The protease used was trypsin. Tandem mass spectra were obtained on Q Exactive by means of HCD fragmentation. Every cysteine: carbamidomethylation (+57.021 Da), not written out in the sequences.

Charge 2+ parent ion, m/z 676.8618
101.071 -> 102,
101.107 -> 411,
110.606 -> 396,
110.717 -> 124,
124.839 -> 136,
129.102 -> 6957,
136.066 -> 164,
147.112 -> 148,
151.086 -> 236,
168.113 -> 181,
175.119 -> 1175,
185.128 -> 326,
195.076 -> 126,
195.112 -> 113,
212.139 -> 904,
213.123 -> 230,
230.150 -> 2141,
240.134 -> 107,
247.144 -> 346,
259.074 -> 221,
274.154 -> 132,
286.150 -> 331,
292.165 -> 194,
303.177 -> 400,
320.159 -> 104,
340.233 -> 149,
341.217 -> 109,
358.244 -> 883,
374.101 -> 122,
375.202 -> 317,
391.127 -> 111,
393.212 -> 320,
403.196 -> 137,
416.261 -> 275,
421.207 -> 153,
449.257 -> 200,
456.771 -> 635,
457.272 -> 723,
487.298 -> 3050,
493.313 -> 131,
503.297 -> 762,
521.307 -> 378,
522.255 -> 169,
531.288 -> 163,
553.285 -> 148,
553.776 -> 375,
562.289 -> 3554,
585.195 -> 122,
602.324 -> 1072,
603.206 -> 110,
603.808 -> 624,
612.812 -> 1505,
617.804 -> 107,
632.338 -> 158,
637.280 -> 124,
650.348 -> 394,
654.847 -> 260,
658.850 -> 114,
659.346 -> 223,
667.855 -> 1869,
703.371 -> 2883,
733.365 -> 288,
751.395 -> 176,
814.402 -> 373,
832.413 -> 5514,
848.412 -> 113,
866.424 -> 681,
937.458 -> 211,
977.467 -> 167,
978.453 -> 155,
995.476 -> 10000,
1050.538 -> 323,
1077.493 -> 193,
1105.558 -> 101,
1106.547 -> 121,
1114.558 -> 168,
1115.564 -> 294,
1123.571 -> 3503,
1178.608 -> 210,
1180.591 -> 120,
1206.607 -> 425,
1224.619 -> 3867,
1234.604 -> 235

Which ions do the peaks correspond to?
- y10, 1224.619
- a2, 230.150
- precursor-H2O++, 667.855
- y10++, 612.812
- y1, 175.119
- y10-H2O++, 603.808
- y10-H2O, 1206.607
- a1, 101.107
- y2, 303.177
- y2-NH3, 286.150
- b9, 1050.538
- y3, 416.261
- b8, 937.458
- b10, 1178.608
- y4, 531.288
- b2-H2O, 240.134
- imm(Q), 101.071

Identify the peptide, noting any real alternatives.
KEVSKYSDIQR (prob. 0.95)

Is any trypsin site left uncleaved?
Missed cleavage count: 2; located after K1 and K5.

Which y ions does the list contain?
y1, y2, y3, y4 and y10.